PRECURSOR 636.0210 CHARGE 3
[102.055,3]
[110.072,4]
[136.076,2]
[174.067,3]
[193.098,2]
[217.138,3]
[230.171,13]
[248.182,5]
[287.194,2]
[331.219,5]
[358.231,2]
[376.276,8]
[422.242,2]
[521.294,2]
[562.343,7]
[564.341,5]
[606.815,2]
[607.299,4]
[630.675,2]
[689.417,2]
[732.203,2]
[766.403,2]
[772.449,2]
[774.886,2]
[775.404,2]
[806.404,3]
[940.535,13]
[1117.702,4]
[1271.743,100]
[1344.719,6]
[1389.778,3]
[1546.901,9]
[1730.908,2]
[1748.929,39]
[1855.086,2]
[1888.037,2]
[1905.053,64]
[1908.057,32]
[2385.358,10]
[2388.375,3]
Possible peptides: {"MIDK(tmt)NLREDGEK(tmt)": "uncertain"}
Observed mass: 1905.041 Da
Explained peaks:
102.055  imm(E)
217.138  a2
230.171  intact tag
376.276  y1
562.343  y3
806.404  y5
1344.719  b9
1546.901  y9

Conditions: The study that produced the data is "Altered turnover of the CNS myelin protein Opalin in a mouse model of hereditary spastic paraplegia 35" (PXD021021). Species: Mus musculus. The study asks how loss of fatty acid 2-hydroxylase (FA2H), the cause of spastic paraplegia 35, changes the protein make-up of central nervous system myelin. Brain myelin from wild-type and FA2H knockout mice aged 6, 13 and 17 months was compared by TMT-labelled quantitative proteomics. The digest was prepared with trypsin. The peptides were measured on LTQ Orbitrap Velos. These are deconvoluted peaks, so an ion of higher charge, the precursor included, can appear at its 1+ m/z.